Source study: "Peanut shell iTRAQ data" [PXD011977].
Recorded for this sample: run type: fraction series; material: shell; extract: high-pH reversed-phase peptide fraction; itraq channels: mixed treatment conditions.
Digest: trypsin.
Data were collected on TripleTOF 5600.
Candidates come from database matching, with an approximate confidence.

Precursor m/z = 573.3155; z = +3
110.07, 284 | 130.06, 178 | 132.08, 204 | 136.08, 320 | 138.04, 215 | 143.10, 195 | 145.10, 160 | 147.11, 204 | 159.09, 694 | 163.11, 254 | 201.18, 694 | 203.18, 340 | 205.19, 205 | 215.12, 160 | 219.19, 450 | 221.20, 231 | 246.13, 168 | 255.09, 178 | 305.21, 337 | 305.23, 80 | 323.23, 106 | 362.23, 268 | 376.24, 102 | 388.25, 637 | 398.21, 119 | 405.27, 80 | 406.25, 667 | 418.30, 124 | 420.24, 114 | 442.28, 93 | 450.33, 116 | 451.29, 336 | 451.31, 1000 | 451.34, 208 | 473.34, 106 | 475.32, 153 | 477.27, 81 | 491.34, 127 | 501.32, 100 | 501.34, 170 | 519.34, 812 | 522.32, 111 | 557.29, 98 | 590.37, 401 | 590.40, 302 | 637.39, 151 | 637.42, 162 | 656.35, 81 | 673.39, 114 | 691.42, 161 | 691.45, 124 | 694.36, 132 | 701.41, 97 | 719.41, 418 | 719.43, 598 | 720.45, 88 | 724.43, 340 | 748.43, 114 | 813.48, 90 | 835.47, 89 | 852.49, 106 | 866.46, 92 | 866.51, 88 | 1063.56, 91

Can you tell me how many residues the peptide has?
9 amino acid residues.

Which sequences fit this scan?
1. [+304.2054]-TLAEFQSWK[+304.2054] - 99%

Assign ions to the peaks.
159.09 imm W, 406.25 b1, 451.31 y1, 491.34 a2, 501.34 b2-H2O, 519.34 b2, 590.37 b3, 637.39 y2, 701.41 b4-H2O, 719.43 b4, 724.43 y3, 835.47 y4-NH3, 852.49 y4, 866.51 b5, 1063.56 b7-H2O

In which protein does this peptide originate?
Protein SIEVE ELEMENT OCCLUSION B (Ahy_B09g097958, A0A444XQ91), residues 648 to 656; the same sequence is also encoded elsewhere (other genes: 1).

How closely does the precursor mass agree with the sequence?
The computed m/z is 573.3293; the error is therefore -24.0 ppm.